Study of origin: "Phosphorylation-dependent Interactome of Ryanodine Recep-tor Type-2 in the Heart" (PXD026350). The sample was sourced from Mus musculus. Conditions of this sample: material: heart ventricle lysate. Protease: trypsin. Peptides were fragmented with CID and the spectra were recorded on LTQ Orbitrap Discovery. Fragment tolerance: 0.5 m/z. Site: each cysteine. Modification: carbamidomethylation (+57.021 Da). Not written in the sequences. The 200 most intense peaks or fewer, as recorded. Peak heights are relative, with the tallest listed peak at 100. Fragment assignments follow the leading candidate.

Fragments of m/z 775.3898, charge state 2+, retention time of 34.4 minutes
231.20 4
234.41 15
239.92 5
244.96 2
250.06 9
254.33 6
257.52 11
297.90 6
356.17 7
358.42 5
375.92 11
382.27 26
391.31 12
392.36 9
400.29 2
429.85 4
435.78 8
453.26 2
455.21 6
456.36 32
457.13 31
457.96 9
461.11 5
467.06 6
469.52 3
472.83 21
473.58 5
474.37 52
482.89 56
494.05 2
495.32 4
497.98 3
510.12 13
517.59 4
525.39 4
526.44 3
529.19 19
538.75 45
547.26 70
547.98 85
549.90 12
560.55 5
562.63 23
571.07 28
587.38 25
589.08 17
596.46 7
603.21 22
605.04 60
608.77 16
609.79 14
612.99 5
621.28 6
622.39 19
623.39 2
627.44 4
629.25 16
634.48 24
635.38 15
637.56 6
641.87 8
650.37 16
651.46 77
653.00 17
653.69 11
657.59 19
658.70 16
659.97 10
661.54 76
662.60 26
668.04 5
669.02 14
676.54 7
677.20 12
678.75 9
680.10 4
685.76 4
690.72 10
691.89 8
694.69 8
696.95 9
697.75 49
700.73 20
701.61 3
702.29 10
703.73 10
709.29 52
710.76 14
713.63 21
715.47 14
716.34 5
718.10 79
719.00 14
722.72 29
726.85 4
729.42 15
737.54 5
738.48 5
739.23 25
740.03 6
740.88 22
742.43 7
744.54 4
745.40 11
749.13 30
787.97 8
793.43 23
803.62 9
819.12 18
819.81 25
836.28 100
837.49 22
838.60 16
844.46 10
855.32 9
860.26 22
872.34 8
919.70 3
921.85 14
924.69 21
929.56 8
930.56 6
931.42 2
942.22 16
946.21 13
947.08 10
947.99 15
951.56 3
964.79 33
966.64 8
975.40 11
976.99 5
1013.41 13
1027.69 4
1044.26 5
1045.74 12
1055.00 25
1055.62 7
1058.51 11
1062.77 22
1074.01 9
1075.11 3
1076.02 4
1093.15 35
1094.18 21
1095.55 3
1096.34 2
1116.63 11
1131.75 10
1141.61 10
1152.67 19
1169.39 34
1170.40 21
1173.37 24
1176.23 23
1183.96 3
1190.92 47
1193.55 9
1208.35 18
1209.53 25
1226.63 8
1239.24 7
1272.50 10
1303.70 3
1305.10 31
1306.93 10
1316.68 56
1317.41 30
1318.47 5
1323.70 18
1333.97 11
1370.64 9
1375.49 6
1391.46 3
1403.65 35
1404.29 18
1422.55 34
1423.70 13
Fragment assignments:
ion	m/z
y7	836.28
y12^2+	718.10
y5	651.46
y11^2+	661.54
y9^2+	547.26
y10^2+	605.04
y8^2+	482.89
b11	1316.68
y9	1093.15
b12	1403.65
b10	1169.39
y8	964.79
y9 M+1	1094.18
b10 M+1	1170.40
y10	1208.35
b9	1055.62
y4	495.32
y11-H2O	1303.70
Proposed peptide: DIIDEQGQRNFSK - confident, 99%
Monoisotopic mass: 1548.7532 Da; Precursor error: +7.6 ppm; Explained intensity: 27%; Protein match: Ryanodine receptor 2 (Ryr2, E9Q401); Precursor neutral mass: 1548.765 Da; Order not fixed by the main ion series: G7-Q8